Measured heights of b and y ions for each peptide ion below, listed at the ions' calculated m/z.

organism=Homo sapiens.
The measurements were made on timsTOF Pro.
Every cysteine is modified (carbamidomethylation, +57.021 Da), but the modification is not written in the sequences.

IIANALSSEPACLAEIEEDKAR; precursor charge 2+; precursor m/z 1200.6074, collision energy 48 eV
374.251 100 y3
412.255 34 b4
483.293 54 b5
489.278 76 y4
596.377 64 b6
618.321 20 y5
683.409 21 b7
747.363 44 y6
860.447 25 y7
899.483 18 b9
989.490 23 y8
1060.527 40 y9
1067.573 9 b11
1173.611 43 y10
1227.604 9 b12
1333.642 12 y11
1501.732 37 y13

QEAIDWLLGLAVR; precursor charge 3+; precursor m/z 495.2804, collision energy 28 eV
258.108 29 b2
345.224 5 y3
442.230 21 b4
458.309 38 y4
515.330 100 y5
557.257 12 b5
628.414 77 y6
741.498 24 y7
743.336 23 b6
856.420 7 b7
927.577 24 y8
1042.604 5 y9

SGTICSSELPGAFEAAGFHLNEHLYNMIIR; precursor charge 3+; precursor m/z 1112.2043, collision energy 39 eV
246.108 64 b3
359.193 73 b4
519.223 15 b5
530.292 34 y8++
606.255 58 b6
693.287 18 b7
822.330 16 b8
878.951 15 y14++
935.414 60 b9
1016.975 42 b20++
1032.467 15 b10
1089.488 16 b11
1123.562 37 y19++
1152.073 84 y20++
1200.599 100 y21++
1257.142 37 y22++
1263.589 36 b24++
1321.663 66 y23++
1345.121 49 b25++
1365.179 34 y24++
1408.695 33 y25++
1488.710 37 y26++

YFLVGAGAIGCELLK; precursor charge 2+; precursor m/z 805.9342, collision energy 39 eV
311.139 78 b2
424.223 100 b3
502.324 20 y4
523.292 10 b4
651.350 39 b6
662.354 18 y5
719.376 52 y6
832.460 35 y7
903.497 24 y8
960.518 24 y9
1031.555 12 y10
1088.577 37 y11
1187.645 19 y12
1238.587 13 b12
1300.729 18 y13

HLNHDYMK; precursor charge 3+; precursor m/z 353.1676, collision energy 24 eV
221.112 6 y3++
251.150 45 b2
251.630 49 b4++
278.153 15 y2
309.143 100 b5++
347.155 49 y5++
365.193 57 b3
390.675 30 b6++
404.176 29 y6++
502.252 28 b4
617.279 31 b5
693.302 13 y5
780.342 14 b6

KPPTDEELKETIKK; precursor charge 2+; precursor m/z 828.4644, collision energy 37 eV
275.208 86 y2
388.292 82 y3
489.340 40 y4
539.282 100 b5
618.382 70 y5
668.325 48 b6
746.477 56 y6
859.561 44 y7
910.452 20 b8
1381.721 22 b12
1527.826 54 y13

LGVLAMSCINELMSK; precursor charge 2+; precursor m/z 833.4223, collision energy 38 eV
270.181 100 b3
365.185 13 y3
383.265 8 b4
454.302 29 b5
478.269 19 y4
585.343 33 b6
607.312 44 y5
721.355 13 y6
832.406 30 b8
834.439 38 y7
945.490 23 b9
994.470 17 y8
1081.502 32 y9
1188.575 14 b11
1212.542 25 y10
1283.579 11 y11
1301.659 5 b12

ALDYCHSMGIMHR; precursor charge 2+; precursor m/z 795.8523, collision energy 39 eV
300.155 80 b3
312.178 46 y2
443.218 61 y3
463.219 10 b4
613.324 27 y5
623.249 44 b5
744.364 27 y6
760.308 40 b6
831.396 100 y7
847.340 40 b7
968.455 16 y8
978.381 34 b8
1035.402 39 b9
1128.486 10 y9
1406.576 27 y11

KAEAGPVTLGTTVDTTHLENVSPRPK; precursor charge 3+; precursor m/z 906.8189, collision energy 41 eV
244.166 79 y2
329.182 52 b3
400.219 62 b4
457.241 46 b5
497.319 85 y4
520.298 47 y9++
584.352 52 y5
588.828 33 y10++
613.343 62 b13++
639.352 22 y11++
653.362 27 b7
670.856 100 b14++
683.420 51 y6
689.875 46 y12++
721.380 11 b15++
747.389 53 y13++
754.409 32 b8
796.923 13 y14++
797.463 77 y7
840.434 43 b17++
867.493 11 b9
896.976 12 b18++
897.971 64 y16++
926.482 42 y17++
926.505 11 y8
961.497 31 b19++
983.024 46 y18++
1033.547 78 y19++
1039.589 12 y9
1068.053 41 b21++
1083.082 25 y20++
1111.569 22 b22++
1131.608 36 y21++
1160.119 38 y22++
1176.648 24 y10
1195.637 34 y23++
1238.146 38 b24++
1260.159 44 y24++
1295.677 43 y25++

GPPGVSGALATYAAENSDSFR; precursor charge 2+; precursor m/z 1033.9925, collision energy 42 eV
408.224 98 b5
495.256 26 b6
623.315 100 b8
725.321 58 y6
736.399 23 b9
908.484 51 b11
1071.547 51 b12
1159.501 49 y10
1260.549 56 y11

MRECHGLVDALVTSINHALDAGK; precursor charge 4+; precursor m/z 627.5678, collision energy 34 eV
275.171 24 y3
357.644 50 b5++
386.155 42 b6++
390.198 58 y4
413.214 32 y8++
417.191 29 b3
442.697 59 b7++
492.231 43 b8++
503.282 25 y5
513.272 28 y10++
549.745 80 b9++
563.796 100 y11++
574.320 39 y6
577.222 61 b4
585.263 60 b10++
613.330 33 y12++
641.805 32 b11++
669.872 22 y13++
691.339 27 b12++
705.391 6 y14++
711.378 33 y7
714.281 55 b5
741.863 25 b13++
762.904 6 y15++
771.302 20 b6
812.439 28 y16++
825.421 54 y8
868.981 10 y17++
884.387 15 b7
898.943 32 b16++
938.505 6 y9
1025.537 23 y10
1098.482 17 b9
1126.585 16 y11
1169.519 5 b10
1282.603 19 b11
1524.802 27 y15